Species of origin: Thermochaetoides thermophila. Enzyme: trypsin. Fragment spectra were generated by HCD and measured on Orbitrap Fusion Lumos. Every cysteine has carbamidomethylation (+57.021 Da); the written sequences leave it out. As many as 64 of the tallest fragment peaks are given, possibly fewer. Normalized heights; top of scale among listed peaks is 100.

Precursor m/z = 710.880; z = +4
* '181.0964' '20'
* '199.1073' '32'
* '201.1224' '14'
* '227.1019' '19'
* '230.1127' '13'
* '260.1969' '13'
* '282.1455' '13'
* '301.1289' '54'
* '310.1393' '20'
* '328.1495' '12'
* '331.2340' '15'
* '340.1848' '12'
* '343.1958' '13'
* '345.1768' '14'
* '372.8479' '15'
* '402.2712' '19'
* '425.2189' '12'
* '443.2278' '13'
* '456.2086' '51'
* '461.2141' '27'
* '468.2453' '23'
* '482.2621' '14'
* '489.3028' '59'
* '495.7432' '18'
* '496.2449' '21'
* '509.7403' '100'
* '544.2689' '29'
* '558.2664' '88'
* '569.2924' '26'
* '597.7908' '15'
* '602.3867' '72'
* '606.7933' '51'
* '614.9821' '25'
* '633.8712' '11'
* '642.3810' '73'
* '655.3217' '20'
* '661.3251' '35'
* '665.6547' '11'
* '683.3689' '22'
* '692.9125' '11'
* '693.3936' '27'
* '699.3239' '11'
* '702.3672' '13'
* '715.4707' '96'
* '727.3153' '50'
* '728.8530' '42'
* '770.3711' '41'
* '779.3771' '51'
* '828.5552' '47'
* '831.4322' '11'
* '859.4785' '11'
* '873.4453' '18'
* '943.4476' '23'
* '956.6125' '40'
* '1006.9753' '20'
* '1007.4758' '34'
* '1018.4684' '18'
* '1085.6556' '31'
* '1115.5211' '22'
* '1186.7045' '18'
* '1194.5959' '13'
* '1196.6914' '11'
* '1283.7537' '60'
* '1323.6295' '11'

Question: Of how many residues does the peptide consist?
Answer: 26 residues.

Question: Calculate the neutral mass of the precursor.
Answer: The m/z less the proton mass (1.00728), all multiplied by 4, is 2839.491 Da.

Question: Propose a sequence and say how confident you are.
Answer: YHSTTHPPPPPPFTPTEQLLLSAALK, confident, 99%

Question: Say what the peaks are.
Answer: 181.0964 internal TP-H2O; 199.1073 internal TP; 201.1224 internal LS; 230.1127 internal SAA; 260.1969 y2; 301.1289 b2; 310.1393 internal PTE-H2O; 328.1495 internal PTE; 331.2340 y3; 343.1958 internal LSAA; 402.2712 y4; 443.2278 internal PPFT; 456.2086 internal PTEQ; 461.2141 b8 2+; 489.3028 y5; 509.7403 b9 2+; 558.2664 b10 2+; 569.2924 internal PTEQL; 597.7908 b11-H2O 2+; 602.3867 y6; 606.7933 b11 2+; 633.8712 y12-NH3 2+; 642.3810 y12 2+; 655.3217 b12 2+; 699.3239 a6; 715.4707 y7; 727.3153 b6; 728.8530 b13 2+; 770.3711 b14-H2O 2+; 779.3771 b14 2+; 828.5552 y8; 956.6125 y9; 1006.9753 b18 2+; 1007.4758 b18 2+ iso1; 1018.4684 b9; 1085.6556 y10; 1115.5211 b10; 1186.7045 y11; 1283.7537 y12